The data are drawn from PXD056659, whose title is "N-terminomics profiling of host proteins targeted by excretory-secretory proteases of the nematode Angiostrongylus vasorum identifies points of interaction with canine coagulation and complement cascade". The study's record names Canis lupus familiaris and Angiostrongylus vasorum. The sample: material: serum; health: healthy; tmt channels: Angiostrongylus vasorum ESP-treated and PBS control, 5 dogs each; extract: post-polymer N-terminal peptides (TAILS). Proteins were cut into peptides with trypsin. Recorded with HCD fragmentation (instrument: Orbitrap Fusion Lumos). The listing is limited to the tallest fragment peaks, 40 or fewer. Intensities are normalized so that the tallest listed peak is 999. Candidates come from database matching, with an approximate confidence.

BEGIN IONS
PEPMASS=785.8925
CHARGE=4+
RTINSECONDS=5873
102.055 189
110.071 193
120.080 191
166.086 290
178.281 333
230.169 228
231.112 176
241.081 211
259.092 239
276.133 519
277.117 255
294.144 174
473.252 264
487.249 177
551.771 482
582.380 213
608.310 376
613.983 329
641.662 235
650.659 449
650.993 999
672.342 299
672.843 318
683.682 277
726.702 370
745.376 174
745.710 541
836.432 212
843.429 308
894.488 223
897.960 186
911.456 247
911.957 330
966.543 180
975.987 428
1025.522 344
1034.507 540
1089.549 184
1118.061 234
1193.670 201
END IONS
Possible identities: {"[+229.1629]-SGFK[+100.0160]SHELQLNNHQVQGLEEELQF": 0.40}
Measured neutral mass: 3139.541 Da
Matched peaks: 650.993 = b_14 3+ M+1; 276.133 = y_2-H2O; 551.771 = b_7 2+; 650.659 = b_14 3+; 608.310 = b_8 2+; 911.957 = b_13 2+ M+1; 672.843 = b_9 2+ M+1; 672.342 = b_9 2+; 166.086 = y_1; 683.682 = b_15 3+; 277.117 = y_2-NH3; 911.456 = b_13 2+; 230.169 = cleaved tag; 836.432 = b_5; 110.071 = immonium H; 120.080 = immonium F; 102.055 = immonium E; 487.249 = b_6 2+; 294.144 = y_2; 745.376 = b_17 3+